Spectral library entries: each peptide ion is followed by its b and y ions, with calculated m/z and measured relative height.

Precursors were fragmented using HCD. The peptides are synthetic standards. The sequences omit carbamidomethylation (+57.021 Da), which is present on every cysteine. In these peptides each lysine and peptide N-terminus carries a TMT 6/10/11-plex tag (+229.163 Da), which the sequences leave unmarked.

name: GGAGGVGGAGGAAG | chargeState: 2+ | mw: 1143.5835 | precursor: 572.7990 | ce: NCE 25
147.076,38 (y2)
218.114,15 (y3)
275.135,8 (y4)
332.156,15 (y5)
517.237,23 (y8)
529.293,15 (b5)
628.362,100 (b6)
685.383,38 (b7)
742.405,62 (b8)
813.442,85 (b9)
870.463,31 (b10)
927.485,62 (b11)
998.522,38 (b12)

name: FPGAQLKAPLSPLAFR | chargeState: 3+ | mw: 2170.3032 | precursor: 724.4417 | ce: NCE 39
175.119,48 (y1)
302.184,1 (y5 2+)
322.187,8 (y2)
377.239,100 (b1)
393.224,8 (y3)
474.291,4 (b2)
506.309,2 (y4)
531.313,15 (b3)
600.879,42 (b7 2+)
602.350,19 (b4)
603.361,30 (y5)
636.397,41 (b8 2+)
664.916,10 (y10 2+)
684.924,3 (b9 2+)
690.393,20 (y6)
721.458,9 (y11 2+)
730.409,24 (b5)
741.466,18 (b10 2+)
784.982,18 (b11 2+)
785.488,22 (y12 2+)
803.477,7 (y7)
821.006,7 (y13 2+)
843.493,12 (b6)
849.517,11 (y14 2+)
890.050,9 (b13 2+)
898.043,93 (y15 2+)
900.530,90 (y8)
925.569,4 (b14 2+)
971.567,67 (y9)
1200.750,2 (b7)
1271.788,2 (b8)
1328.825,15 (y10)
1441.909,8 (y11)
1569.968,3 (y12)
1698.026,3 (y14)

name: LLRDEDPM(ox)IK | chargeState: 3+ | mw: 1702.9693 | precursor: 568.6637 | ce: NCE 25
364.237,2 (b4 2+)
367.228,3 (y4 2+)
376.276,2 (y1)
428.758,2 (b5 2+)
486.272,100 (b6 2+)
489.360,1 (y2)
733.448,33 (y4)